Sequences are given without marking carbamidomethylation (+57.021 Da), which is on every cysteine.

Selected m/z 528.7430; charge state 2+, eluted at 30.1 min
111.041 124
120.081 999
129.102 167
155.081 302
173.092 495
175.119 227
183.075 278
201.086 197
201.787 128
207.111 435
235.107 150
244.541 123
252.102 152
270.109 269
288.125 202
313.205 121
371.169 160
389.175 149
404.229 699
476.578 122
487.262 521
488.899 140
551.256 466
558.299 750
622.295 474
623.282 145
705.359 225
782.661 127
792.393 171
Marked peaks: y1 = 175.12; y4 = 404.23; y5 = 551.26; y6 = 622.30; b2 = 201.09; y5-CH4SO = 487.26; y6-CH4SO = 558.30; y8-CH4SO = 792.39; b2-H2O = 183.08; b3-H2O = 270.11; a2 = 173.09; internal-SF-CO = 207.11; internal-SF = 235.11; imm. F = 120.08
Interpretation: EASFAM(ox)GATR - very strong, 99%
Modifications: oxidation on M6 | Formula: C43H69N13O16S | Monoisotopic mass: 1055.4706 Da | Mass error: +0.8 ppm | Matched intensity: 72% | Source protein: Phosphate transport system permease protein (SP_1399, A0A0H2UQJ5) | Protein positions: 188-197

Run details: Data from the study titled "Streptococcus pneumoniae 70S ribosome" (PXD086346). The analysed material came from Streptococcus pneumoniae TIGR4. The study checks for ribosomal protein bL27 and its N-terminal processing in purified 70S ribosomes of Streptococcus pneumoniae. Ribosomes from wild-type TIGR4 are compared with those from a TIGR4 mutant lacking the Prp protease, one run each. Conditions of this sample: strain: TIGR4; material: purified 70S ribosome; extract: in-gel trypsin digest, three gel slices. Digestion: trypsin. Spectra from Q Exactive HF.